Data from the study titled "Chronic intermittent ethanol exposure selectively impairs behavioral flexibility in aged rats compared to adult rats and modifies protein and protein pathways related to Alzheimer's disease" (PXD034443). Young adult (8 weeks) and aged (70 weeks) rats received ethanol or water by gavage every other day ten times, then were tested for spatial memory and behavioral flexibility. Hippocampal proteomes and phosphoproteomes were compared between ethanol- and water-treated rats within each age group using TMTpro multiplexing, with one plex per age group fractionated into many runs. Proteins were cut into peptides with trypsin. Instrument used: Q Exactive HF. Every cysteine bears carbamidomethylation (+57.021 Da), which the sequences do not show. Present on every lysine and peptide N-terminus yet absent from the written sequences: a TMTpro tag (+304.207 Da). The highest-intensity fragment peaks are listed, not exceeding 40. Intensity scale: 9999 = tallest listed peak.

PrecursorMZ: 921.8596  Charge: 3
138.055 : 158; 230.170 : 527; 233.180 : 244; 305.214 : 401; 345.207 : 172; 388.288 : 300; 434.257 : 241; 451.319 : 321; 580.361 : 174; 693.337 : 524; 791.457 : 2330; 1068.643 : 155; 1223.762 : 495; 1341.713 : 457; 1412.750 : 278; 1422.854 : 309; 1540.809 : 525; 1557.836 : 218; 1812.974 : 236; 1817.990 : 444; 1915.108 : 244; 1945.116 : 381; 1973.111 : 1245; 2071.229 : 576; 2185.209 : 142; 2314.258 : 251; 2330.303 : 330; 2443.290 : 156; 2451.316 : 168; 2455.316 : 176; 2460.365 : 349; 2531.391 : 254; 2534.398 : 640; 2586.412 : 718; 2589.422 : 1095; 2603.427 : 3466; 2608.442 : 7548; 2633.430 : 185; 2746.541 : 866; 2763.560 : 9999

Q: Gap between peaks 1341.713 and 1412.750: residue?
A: The spacing of 71.037 matches alanine (A), whose residue mass is 71.037.

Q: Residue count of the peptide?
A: The peptide has 14 residues.

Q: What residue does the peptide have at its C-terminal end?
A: K (lysine).

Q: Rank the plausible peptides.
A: ESGDKSEAQKPNEK
Assignment confidence: 99%

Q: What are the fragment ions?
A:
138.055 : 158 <unknown>; 230.170 : 527 <unknown>; 233.180 : 244 <unknown>; 305.214 : 401 <cleaved tag>; 345.207 : 172 <unknown>; 388.288 : 300 <unknown>; 434.257 : 241 <b1>; 451.319 : 321 <y1>; 580.361 : 174 <y2>; 693.337 : 524 <b4>; 791.457 : 2330 <y4>; 1068.643 : 155 <unknown>; 1223.762 : 495 <y5>; 1341.713 : 457 <b7>; 1412.750 : 278 <b8>; 1422.854 : 309 <y7>; 1540.809 : 525 <b9>; 1557.836 : 218 <unknown>; 1812.974 : 236 <unknown>; 1817.990 : 444 <unknown>; 1915.108 : 244 <unknown>; 1945.116 : 381 <a10>; 1973.111 : 1245 <b10>; 2071.229 : 576 <y10>; 2185.209 : 142 <unknown>; 2314.258 : 251 <unknown>; 2330.303 : 330 <y13>; 2443.290 : 156 <unknown>; 2451.316 : 168 <unknown>; 2455.316 : 176 <unknown>; 2460.365 : 349 <unknown>; 2531.391 : 254 <unknown>; 2534.398 : 640 <unknown>; 2586.412 : 718 <unknown>; 2589.422 : 1095 <unknown>; 2603.427 : 3466 <unknown>; 2608.442 : 7548 <unknown>; 2633.430 : 185 <unknown>; 2746.541 : 866 <unknown>; 2763.560 : 9999 <precursor>

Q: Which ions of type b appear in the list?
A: b1, b4, b7, b8, b9 and b10.